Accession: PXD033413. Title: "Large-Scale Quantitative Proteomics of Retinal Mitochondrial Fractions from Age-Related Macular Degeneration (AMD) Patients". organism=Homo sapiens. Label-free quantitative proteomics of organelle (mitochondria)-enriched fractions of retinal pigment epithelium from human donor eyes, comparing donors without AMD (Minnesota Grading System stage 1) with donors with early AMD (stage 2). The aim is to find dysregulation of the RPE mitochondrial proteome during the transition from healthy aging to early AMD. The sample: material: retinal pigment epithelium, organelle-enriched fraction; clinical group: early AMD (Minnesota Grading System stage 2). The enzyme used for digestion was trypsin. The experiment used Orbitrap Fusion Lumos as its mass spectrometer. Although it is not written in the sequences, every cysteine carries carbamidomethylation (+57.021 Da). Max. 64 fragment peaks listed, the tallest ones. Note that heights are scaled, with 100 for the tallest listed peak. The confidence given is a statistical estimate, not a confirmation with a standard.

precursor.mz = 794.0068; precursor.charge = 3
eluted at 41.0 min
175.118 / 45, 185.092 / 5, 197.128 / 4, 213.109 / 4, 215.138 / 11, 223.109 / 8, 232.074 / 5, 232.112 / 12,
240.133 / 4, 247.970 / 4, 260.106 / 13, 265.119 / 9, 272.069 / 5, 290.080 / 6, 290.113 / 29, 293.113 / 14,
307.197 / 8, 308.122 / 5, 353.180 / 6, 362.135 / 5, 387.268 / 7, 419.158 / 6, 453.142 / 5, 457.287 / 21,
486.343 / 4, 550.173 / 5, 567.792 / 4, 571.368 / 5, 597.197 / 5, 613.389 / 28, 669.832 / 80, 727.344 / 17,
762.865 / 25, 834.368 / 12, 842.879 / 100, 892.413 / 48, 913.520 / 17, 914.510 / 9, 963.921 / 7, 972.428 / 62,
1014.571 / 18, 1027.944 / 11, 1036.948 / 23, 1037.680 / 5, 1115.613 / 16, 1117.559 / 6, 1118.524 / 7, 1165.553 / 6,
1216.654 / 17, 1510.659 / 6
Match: GSYECVCADGFTSMSDRPGKR
ID confidence: 0.99
PTMs: only the fixed ones | Monoisotopic mass: 2379.0042 Da | Share of listed intensity explained: 77% | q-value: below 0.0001 | Observed mass: 2378.999 Da | Residues the ladder does not order: G1-Y3, G10-F11, T12-D16, P18-K20
Identified fragments: y1 +R (175.118), y4 +PGK (457.287), y5 +R (613.389), y5++ (307.197), y10++ (567.792), y12++ +GF (669.832), y13++ +D (727.344), y14++ +A (762.865), y15++ +C (842.879), y16++ +V (892.413), y17++ +C (972.428), y18++ +E (1036.948), b3 +GSY (308.122), b5 +EC (597.197), y15-NH3++ (834.368), y17-NH3++ (963.921), y18-H2O++ (1027.944), b3-H2O (290.113), b4-H2O (419.158), internal CA (232.074), internal CV-CO (232.112), internal CV (260.106), internal YE-CO (265.119), internal EC-H2O (272.069), internal EC (290.080), internal YE (293.113), internal YEC (453.142)